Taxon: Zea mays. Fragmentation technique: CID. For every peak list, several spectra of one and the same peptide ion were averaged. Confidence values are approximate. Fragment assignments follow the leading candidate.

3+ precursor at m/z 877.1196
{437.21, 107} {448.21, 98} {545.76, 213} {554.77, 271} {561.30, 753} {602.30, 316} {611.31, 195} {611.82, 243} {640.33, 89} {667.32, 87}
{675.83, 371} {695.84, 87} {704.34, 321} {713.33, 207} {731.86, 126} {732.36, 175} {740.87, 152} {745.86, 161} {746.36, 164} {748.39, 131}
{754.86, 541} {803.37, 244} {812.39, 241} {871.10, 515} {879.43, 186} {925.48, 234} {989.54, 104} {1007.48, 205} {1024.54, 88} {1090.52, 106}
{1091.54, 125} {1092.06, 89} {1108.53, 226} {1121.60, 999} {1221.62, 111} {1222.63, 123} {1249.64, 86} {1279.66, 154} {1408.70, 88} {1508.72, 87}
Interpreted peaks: 448.21 [y4], 713.33 [y7], 812.39 [y8], 925.48 [y9], 1024.54 [y10], 1121.60 [y11], 561.30 [y11++], 1279.66 [y13], 640.33 [y13++], 1408.70 [y14], 437.21 [b4], 748.39 [b7], 879.43 [b8], 1007.48 [b9], 1108.53 [b10], 554.77 [b10++], 1221.62 [b11], 611.31 [b11++], 675.83 [b12++], 704.34 [b13++], 1508.72 [b14], 754.86 [b14++], 1090.52 [b10-H2O], 545.76 [b10-H2O++], 602.30 [b11-H2O++], 667.32 [b12-NH3++], 745.86 [b14-H2O++], 871.10 [precursor-H2O+++], 611.82 [b11++ iso1], 746.36 [b14-H2O++ iso1], 1091.54 [b10-H2O iso1], 1222.63 [b11 iso1]
Proposed peptide: DAIHPTLMQTLEGTPVLVHAGPFAN
Chance of being right: 0.99
Modified residues: none | Elemental formula: C118H185N31O35S | Calculated mass: 2628.3370 Da | Matched intensity: 88% | Cleavages seen: 14 of 24